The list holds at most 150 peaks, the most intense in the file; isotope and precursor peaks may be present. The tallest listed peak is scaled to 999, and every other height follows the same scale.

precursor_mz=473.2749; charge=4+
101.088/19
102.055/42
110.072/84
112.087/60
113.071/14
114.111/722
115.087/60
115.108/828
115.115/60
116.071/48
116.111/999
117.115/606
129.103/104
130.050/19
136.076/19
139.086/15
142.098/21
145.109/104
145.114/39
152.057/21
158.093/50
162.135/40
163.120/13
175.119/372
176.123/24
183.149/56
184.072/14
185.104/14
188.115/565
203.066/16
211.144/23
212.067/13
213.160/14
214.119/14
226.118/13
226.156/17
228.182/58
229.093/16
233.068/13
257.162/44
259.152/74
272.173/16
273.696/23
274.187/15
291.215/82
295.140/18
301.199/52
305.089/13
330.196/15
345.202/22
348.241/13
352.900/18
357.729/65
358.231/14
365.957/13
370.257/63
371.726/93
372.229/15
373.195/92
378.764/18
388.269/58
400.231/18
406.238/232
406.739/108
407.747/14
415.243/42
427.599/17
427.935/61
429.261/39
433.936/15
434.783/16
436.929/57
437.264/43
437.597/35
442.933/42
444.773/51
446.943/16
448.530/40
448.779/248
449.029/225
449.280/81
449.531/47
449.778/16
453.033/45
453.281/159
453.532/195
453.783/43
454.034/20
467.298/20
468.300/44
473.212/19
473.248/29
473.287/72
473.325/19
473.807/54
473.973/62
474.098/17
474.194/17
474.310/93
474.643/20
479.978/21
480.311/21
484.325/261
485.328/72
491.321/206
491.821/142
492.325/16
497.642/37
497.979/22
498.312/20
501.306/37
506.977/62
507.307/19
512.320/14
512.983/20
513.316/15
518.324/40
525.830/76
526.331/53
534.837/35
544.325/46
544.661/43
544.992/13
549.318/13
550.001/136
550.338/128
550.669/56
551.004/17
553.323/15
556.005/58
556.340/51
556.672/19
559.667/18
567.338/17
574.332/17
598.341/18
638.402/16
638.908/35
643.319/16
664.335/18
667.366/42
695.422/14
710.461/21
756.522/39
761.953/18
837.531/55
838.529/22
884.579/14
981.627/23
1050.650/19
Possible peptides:
* (itraq4)-NNPK(itraq4)S(ph)PQK(itraq4)PIVR 99%
Molecular formula: C72[13C]9H141N23[15N]3O23P; Calculated mass: 1889.0614 Da; Error: +4.8 ppm; Matched intensity: 57%; Bond coverage: 9 of 11; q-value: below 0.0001; Protein's organism: Mus musculus; Measured neutral mass: 1889.070 Da
Peak labels:
mz,ion
112.09,imm(R-NH3)
114.11,tag reporter
115.11,tag reporter
115.12,tag reporter
116.11,tag reporter
117.12,tag reporter
145.11,cleaved tag
158.09,y1-NH3
175.12,y1
176.12,y1 M+1
257.16,y2-NH3
259.15,b1
274.19,y2
345.20,a2
371.73,b4++
372.23,b4++ M+1
373.20,b2
378.76,y5++
406.24,b5-H3PO4++
406.74,b5-H3PO4++ M+1
448.78,prec-H3PO4++++
449.03,prec-H3PO4++++ M+1
449.28,prec-H3PO4++++ M+2
449.53,prec-H3PO4++++ M+3
467.30,y4-NH3
484.33,y4
485.33,y4 M+1
491.32,y7++
491.82,y7++ M+1
492.33,y7++ M+2
498.31,internal PQK(itraq4)
525.83,y8-H3PO4++
526.33,y8-H3PO4++ M+1
710.46,y10-H3PO4++
756.52,y5
884.58,y6
981.63,y7
1050.65,y8-H3PO4

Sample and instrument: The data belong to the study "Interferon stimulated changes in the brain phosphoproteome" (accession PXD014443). The sample was taken from Mus musculus. The sample: material: primary astrocytes; extract: singly phosphorylated peptides; fraction: 2. The protease used was trypsin. Spectra from Q Exactive.